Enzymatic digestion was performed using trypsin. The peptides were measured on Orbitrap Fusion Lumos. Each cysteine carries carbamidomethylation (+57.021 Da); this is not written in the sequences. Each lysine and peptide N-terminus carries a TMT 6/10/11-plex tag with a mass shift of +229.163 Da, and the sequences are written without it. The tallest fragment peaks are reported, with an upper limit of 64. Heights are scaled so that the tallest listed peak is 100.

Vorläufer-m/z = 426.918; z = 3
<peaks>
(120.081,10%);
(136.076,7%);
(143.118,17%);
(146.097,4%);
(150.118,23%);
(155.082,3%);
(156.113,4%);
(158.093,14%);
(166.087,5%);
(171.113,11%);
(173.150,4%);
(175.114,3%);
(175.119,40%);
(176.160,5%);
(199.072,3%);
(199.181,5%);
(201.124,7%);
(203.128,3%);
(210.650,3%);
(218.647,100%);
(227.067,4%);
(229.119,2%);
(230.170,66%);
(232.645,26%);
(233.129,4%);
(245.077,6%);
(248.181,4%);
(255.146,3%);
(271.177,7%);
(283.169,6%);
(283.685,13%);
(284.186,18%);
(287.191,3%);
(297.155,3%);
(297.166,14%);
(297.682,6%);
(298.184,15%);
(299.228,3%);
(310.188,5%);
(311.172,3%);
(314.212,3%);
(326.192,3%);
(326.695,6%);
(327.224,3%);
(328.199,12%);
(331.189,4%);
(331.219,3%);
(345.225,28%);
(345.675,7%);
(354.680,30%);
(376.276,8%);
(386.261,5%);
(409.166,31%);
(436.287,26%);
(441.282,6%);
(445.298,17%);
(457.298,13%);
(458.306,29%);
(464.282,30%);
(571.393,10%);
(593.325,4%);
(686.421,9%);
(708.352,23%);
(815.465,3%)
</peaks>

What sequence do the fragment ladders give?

Given a precursor m/z of 426.918 and a charge of 3+, the neutral mass equals 1277.732 Da.

Beginning at water plus a proton (19.018), read the y ions from the C-terminus:
y1 175.119: +156.101 = R
y3 345.225: +170.106 = a gap, perhaps A + V, or G + L/I
y4 458.306: +113.081 = L/I
y5 571.393: +113.087 = L/I
y6 686.421: +115.028 = D
y7 815.465: +129.044 = E
Step from the final y ion to the whole peptide (MH+): 463.27 = a gap, perhaps A + Y, or F + S, or H + P, after taking off the terminal +229.16

b series, read from the N-terminus, starting from a proton (1.007):
b1 327.224: +326.217 = P with the terminal +229.16
b2 464.282: +137.058 = H
b3 593.325: +129.043 = E
b4 708.352: +115.027 = D

These steps get as far as PHEDLL[gap 170.106]R, leaving the gaps open. L = Leu or Ile.

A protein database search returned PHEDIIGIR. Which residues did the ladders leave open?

GI accounts for the 170.106 gap (calc. 170.106).
The whole peptide comes to 1277.729 Da, against 1277.732 measured.

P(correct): 99%
Annotated peaks: 143.118 -> internal-IG-CO, 158.093 -> y1-NH3, 171.113 -> internal-IG, 175.119 -> y1, 201.124 -> internal-DI-CO, 227.067 -> internal-ED-H2O, 229.119 -> internal-DI, 230.170 -> cleaved tag, 232.645 -> b2++, 245.077 -> internal-ED, 271.177 -> y2-NH3, 297.166 -> b3++, 299.228 -> a1, 327.224 -> b1, 328.199 -> y3-NH3, 345.225 -> y3, 345.675 -> b4-H2O++, 354.680 -> b4++, 436.287 -> a2, 441.282 -> y4-NH3, 458.306 -> y4, 464.282 -> b2, 571.393 -> y5, 593.325 -> b3, 686.421 -> y6, 708.352 -> b4, 815.465 -> y7